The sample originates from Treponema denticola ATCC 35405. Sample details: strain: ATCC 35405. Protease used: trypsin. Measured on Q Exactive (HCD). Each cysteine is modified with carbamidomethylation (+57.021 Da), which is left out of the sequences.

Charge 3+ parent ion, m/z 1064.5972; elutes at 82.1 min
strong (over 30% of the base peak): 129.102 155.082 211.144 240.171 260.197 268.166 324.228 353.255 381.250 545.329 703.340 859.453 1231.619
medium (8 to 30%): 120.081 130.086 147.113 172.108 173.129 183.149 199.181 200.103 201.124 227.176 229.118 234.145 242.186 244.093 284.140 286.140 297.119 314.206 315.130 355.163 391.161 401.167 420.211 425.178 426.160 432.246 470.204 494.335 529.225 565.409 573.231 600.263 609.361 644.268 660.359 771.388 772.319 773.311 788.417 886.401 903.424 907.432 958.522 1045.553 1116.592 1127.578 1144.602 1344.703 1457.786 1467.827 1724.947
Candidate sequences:
1) QANEFAELKLPILPGIIIDASVAQDLGDIK - 0.99
Formula: C145H239N35O45; Intensity explained: 81%; Bonds covered: 17 of 29; Source protein: Pyruvate, phosphate dikinase (TDE_0844, Q73PF5); Position in protein: 31-60; Species: Treponema denticola
Identified fragments: F immonium 120.081 | y1-H2O 129.102 | y1-NH3 130.086 | y1 147.113 | internal PG 155.082 | a2 172.108 | internal LP-CO 183.149 | internal IL-CO 199.181 | b2 200.103 | internal ID-CO 201.124 | internal LP 211.144 | internal IL 227.176 | internal ID 229.118 | y2-H2O 242.186 | internal NE 244.093 | y2 260.197 | internal LPG 268.166 | internal DLG 286.140 | b3-NH3 297.119 | internal ANE 315.130 | internal LPI 324.228 | internal ILPG 381.250 | internal NEF 391.161 | internal DLGD 401.167 | b4-H2O 425.178 | b4-NH3 426.160 | y4 432.246 | internal PGIII 494.335 | y5 545.329 | b5-NH3 573.231 | internal PGIIID 609.361 | b6-NH3 644.268 | y6 660.359 | y7-NH3 771.388 | b7-NH3 773.311 | y7 788.417 | y8 859.453 | b8-NH3 886.401 | b8 903.424 | y9 958.522 | y10 1045.553 | y11 1116.592 | b10-NH3 1127.578 | b10 1144.602 | y12 1231.619 | y13 1344.703 | y14 1457.786 | b13 1467.827 | y17 1724.947